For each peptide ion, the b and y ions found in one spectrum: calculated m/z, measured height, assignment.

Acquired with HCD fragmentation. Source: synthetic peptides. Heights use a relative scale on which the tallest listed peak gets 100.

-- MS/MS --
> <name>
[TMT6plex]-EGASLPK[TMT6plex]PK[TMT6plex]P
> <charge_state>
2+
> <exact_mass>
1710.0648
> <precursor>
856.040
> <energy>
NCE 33
mass,I(rel),ion
359.2128,14,b(1)
416.2343,5,b(2)
473.3285,3,y(2)
487.2714,14,b(3)
512.8496,18,y(5)++
569.3916,8,y(6)++
570.3813,57,y(3)
571.3527,17,b(7)++
574.3034,27,b(4)
612.9077,3,y(7)++
619.8791,2,b(8)++
676.9370,10,y(9)++
687.3875,42,b(5)
798.5081,100,b(9)++
927.6392,4,y(4)
1024.6919,49,y(5)
1137.7760,5,y(6)
1141.6981,22,b(7)
1224.8080,7,y(7)
1352.8666,7,y(9)

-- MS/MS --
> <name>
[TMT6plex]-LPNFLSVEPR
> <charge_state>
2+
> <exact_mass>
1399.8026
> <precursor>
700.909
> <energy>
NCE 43
mass,I(rel),ion
175.1190,28,y(1)
272.1717,100,y(2)
343.2543,38,b(1)
401.2143,1,y(3)
500.2827,2,y(4)
554.3500,6,b(3)
587.3148,3,y(5)
700.3988,2,y(6)
701.4184,10,b(4)
814.5024,2,b(5)
847.4672,2,y(7)
901.5345,3,b(6)
961.5101,1,y(8)
1058.5629,10,y(9)

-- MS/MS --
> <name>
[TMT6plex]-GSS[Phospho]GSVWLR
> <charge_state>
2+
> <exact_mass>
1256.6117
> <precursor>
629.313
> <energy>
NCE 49
mass,I(rel),ion
175.1190,100,y(1)
287.1917,25,b(1)
288.2030,16,y(2)
374.2237,11,b(2)
474.2823,8,y(3)
573.3508,3,y(4)
660.3828,2,y(5)
685.2756,2,b(5)
717.4042,4,y(6)

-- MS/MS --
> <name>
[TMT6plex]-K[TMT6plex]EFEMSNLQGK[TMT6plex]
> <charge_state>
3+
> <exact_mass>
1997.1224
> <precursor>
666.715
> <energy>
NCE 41
mass,I(rel),ion
294.2177,7,b(1)++
358.7390,44,b(2)++
376.2757,48,y(1)
432.2732,20,b(3)++
433.2972,98,y(2)
496.7945,100,b(4)++
561.3558,63,y(3)
562.3148,37,b(5)++
587.4281,11,b(1)
605.8307,38,b(6)++
662.8522,50,b(7)++
674.4398,20,y(4)
716.4707,14,b(2)
719.3942,7,b(8)++
788.4828,11,y(5)
863.5391,7,b(3)
875.5148,14,y(6)
992.5817,25,b(4)
1006.5553,7,y(7)
1123.6222,11,b(5)
1210.6542,4,b(6)
1282.6663,5,y(9)
1324.6971,16,b(7)

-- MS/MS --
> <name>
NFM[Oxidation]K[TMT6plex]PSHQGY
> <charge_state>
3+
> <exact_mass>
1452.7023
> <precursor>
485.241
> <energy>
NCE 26
mass,I(rel),ion
182.0812,13,y(1)
239.1026,4,y(2)
262.1186,14,b(2)
344.6561,9,y(6)++
367.1612,4,y(3)
383.7096,13,b(4)++
409.1540,10,b(3)
504.2201,9,y(4)
523.2850,49,y(7)++
544.2814,3,b(7)++
591.2521,5,y(5)
596.8027,81,y(8)++
608.3107,4,b(8)++
636.8215,8,b(9)++
670.3370,14,y(9)++
688.3049,100,y(6)
766.4119,3,b(4)

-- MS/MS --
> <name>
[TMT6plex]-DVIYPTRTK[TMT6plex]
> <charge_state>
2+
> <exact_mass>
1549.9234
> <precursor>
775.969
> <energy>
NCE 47
mass,I(rel),ion
345.1971,100,b(1)
376.2757,22,y(1)
416.2661,36,y(5)++
444.2656,53,b(2)
477.3234,15,y(2)
557.3496,40,b(3)
720.4130,17,b(4)
831.5250,13,y(5)
994.5883,7,y(6)
1107.6724,4,y(7)
1206.7407,6,y(8)

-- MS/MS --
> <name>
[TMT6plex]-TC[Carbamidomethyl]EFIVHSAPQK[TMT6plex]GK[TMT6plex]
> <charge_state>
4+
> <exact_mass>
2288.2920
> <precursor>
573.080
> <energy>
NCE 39
mass,I(rel),ion
331.2179,4,b(1)
339.2270,1,y(5)+++
376.2757,4,y(1)
395.7812,5,y(3)++
433.2972,11,y(2)
437.6030,12,y(8)+++
459.8105,6,y(4)++
491.2485,8,b(2)
508.3369,100,y(5)++
543.8554,43,y(6)++
558.7891,7,b(7)++
587.3714,91,y(7)++
602.3051,6,b(8)++
620.2911,47,b(3)
637.8237,1,b(9)++
655.9009,35,y(8)++
705.4351,11,y(9)++
761.9771,1,y(10)++
767.3596,53,b(4)
790.5551,2,y(3)
880.4436,36,b(5)
979.5120,21,b(6)
1015.6664,5,y(5)
1086.7035,1,y(6)
1173.7356,1,y(7)

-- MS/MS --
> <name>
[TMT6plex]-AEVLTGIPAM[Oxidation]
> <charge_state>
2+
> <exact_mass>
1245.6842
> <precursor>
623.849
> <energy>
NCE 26
mass,I(rel),ion
166.0532,15,y(1)
237.0903,8,y(2)
334.1431,95,y(3)
430.2499,1,b(2)
529.3184,3,b(3)
642.4024,6,b(4)
743.4501,5,b(5)
800.4716,40,b(6)
913.5556,100,b(7)
1081.6455,4,b(9)

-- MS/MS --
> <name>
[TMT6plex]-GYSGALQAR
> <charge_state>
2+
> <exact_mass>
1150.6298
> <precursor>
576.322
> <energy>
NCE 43
mass,I(rel),ion
175.1190,100,y(1)
246.1561,17,y(2)
287.1917,30,b(1)
374.2146,8,y(3)
450.2550,12,b(2)
487.2987,5,y(4)
537.2870,8,b(3)
558.3358,2,y(5)
594.3085,40,b(4)
615.3573,8,y(6)
665.3456,82,b(5)
702.3893,12,y(7)
778.4297,24,b(6)
865.4526,5,y(8)
906.4882,8,b(7)

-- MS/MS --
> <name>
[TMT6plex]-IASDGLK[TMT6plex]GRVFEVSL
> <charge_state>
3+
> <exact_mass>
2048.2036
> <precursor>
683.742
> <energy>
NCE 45
mass,I(rel),ion
132.1019,39,y(1)
219.1339,46,y(2)
343.2543,100,b(1)
414.2914,49,b(2)
501.3234,21,b(3)
572.3605,37,b(7)++
600.8713,17,b(8)++
616.3503,90,b(4)
632.3848,3,y(9)++
673.3718,42,b(5)
678.9218,2,b(9)++
717.4375,19,y(11)++
774.9510,6,y(12)++
786.4559,14,b(6)
801.9902,3,b(11)++
818.4670,2,y(13)++
849.4828,4,y(7)
853.9855,6,y(14)++
866.5115,4,b(12)++
906.5043,9,y(8)
959.5618,3,b(14)++
1433.8678,3,y(11)
1548.8947,3,y(12)

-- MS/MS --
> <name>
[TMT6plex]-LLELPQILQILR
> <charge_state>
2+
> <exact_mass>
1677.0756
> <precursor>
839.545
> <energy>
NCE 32
mass,I(rel),ion
175.1190,31,y(1)
288.2030,4,y(2)
343.2543,60,b(1)
401.2871,4,y(3)
456.3383,38,b(2)
490.8162,2,y(8)++
529.3456,3,y(4)
585.3809,86,b(3)
642.4297,6,y(5)
698.4650,76,b(4)
755.5138,2,y(6)
923.5764,26,b(6)
980.6251,100,y(8)
1036.6604,16,b(7)
1093.7092,41,y(9)
1149.7445,13,b(8)
1222.7518,40,y(10)
1277.8031,9,b(9)
1335.8358,55,y(11)
1390.8871,6,b(10)
1503.9712,10,b(11)

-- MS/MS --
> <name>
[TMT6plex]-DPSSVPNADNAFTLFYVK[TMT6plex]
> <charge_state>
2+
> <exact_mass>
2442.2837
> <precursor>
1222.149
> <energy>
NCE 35
mass,I(rel),ion
345.1971,95,b(1)
376.2757,57,y(1)
442.2499,5,b(2)
475.3441,31,y(2)
529.2819,14,b(3)
616.3140,79,b(4)
638.4075,34,y(3)
715.3824,100,b(5)
785.4759,38,y(4)
864.9615,5,y(13)++
898.5599,21,y(5)
926.4781,11,b(7)
997.5152,8,b(8)
999.6076,27,y(6)
1050.0542,4,y(17)++
1112.5421,22,b(9)
1146.6760,18,y(7)
1217.7131,10,y(8)
1226.5851,9,b(10)
1297.6222,11,b(11)
1331.7561,27,y(9)
1444.6906,9,b(12)
1446.7831,10,y(10)
1517.8202,8,y(11)
1545.7383,7,b(13)
1658.8224,7,b(14)
1728.9159,68,y(13)
1805.8907,4,b(15)
1827.9843,3,y(14)
1968.9541,3,b(16)

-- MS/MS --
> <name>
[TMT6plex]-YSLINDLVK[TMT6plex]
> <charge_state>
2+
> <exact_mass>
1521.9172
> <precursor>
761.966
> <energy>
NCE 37
mass,I(rel),ion
376.2757,95,y(1)
393.2336,54,b(1)
475.3441,38,y(2)
480.2656,59,b(2)
588.4282,81,y(3)
593.3496,69,b(3)
703.4551,21,y(4)
706.4337,41,b(4)
817.4981,49,y(5)
820.4766,18,b(5)
930.5822,29,y(6)
935.5035,100,b(6)
1043.6663,14,y(7)
1048.5876,32,b(7)
1130.6982,30,y(8)
1147.6560,27,b(8)

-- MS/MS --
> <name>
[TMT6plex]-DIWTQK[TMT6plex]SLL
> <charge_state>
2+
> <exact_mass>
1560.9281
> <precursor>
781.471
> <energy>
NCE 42
mass,I(rel),ion
345.1971,100,b(1)
458.2812,41,b(2)
615.8660,10,b(6)++
644.3605,20,b(3)
659.3820,9,b(7)++
689.4759,11,y(4)
715.9240,3,b(8)++
745.4082,13,b(4)
817.5345,6,y(5)
873.4668,9,b(5)
918.5822,9,y(6)
1104.6615,6,y(7)
1217.7455,2,y(8)